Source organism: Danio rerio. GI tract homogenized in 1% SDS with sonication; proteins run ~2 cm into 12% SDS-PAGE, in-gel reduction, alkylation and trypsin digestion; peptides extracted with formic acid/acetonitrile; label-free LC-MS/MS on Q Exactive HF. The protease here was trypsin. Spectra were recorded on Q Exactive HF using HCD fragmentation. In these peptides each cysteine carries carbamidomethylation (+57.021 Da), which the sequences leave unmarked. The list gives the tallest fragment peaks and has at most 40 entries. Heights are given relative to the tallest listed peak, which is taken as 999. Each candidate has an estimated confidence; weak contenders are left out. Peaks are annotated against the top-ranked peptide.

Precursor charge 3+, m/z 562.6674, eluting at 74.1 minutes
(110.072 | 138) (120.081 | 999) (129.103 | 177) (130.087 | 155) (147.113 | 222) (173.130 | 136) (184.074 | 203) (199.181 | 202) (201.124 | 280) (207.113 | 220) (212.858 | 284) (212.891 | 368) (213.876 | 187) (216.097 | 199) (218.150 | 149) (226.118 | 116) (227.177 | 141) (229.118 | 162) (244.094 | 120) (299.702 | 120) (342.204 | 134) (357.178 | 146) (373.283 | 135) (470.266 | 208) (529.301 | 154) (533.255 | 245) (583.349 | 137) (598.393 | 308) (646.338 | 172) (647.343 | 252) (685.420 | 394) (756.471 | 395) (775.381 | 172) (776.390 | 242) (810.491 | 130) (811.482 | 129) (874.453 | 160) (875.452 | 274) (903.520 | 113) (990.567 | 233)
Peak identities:
m/z 147.113: y1 +K
m/z 373.283: y3 +LL
m/z 598.393: y5 +PQ
m/z 299.702: y5(2+)
m/z 685.420: y6 +S
m/z 756.471: y7 +A
m/z 903.520: y8 +F
m/z 990.567: y9 +S
m/z 227.177: b2 +LL
m/z 470.266: b4 +QD
m/z 583.349: b5 +L
m/z 129.103: y1-18
m/z 130.087: y1-17
m/z 199.181: a2
m/z 173.130: internal-LS-28
m/z 201.124: internal-LS
m/z 216.097: internal-QD-28
m/z 226.118: internal-PQ
m/z 229.118: internal-DL
m/z 244.094: internal-QD
m/z 342.204: internal-DLL
m/z 357.178: internal-LQD
m/z 120.081: imm(F)
Interpretation: LLQDLLSFASPQLLK (0.99)
Modifications: none
Formula: C79H132N18O22
Monoisotopic mass: 1684.9764 Da
Mass error: +2.4 ppm
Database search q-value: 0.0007
Source protein: Canalicular multispecific organic anion transporter 1 (abcc2, F1DB26)
Taxon: Danio rerio
Residues whose order the peaks leave open: Q3-D4, P11-Q12